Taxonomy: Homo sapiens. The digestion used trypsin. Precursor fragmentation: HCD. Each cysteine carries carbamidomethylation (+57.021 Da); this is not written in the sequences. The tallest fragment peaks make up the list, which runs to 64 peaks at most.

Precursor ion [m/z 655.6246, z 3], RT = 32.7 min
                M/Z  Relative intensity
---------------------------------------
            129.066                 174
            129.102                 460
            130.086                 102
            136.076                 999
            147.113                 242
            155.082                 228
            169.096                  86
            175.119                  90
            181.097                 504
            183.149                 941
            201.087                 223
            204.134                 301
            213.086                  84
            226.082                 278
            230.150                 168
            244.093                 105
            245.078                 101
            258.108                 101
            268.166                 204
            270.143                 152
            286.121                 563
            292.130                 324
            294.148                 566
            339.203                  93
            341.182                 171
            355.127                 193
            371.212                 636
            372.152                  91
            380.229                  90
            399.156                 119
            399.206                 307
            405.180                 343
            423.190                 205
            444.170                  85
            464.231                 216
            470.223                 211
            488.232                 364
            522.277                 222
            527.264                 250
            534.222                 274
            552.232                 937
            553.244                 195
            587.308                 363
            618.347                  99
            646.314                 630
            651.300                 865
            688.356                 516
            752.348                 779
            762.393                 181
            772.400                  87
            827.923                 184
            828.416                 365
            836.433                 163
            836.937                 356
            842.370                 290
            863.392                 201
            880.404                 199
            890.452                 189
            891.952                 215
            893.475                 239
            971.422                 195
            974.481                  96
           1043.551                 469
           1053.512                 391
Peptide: MGPIGAEADENQTVEEM[+15.9949]K
Assignment confidence: high, 99%
Modified residues: oxidation on M17
Molecular formula: C79H129N21O33S2
Precursor error: +0.8 ppm
Explained intensity: 43%
Observed mass: 1963.852 Da
Stretches of unproven order: M1-P3, G5-A6, E7-D9, E10-N11
Fragment assignments:
  129.10 y1-H2O+
  130.09 y1-NH3+
  147.11 y1+
  230.15 y2-CH4SO+
  258.11 internal GAE
  268.17 internal GPI
  286.12 b3+
  294.15 y2+
  339.20 internal PIGA
  371.21 a4+
  372.15 internal ENQ
  399.21 b4+
  405.18 y3-H2O+
  423.19 y3+
  488.23 y4-CH4SO+
  527.26 b6+
  534.22 y4-H2O+
  552.23 y4+
  553.24 y9-H2O++
  651.30 y5+
  752.35 y6+
  842.37 b9+
  880.40 y7+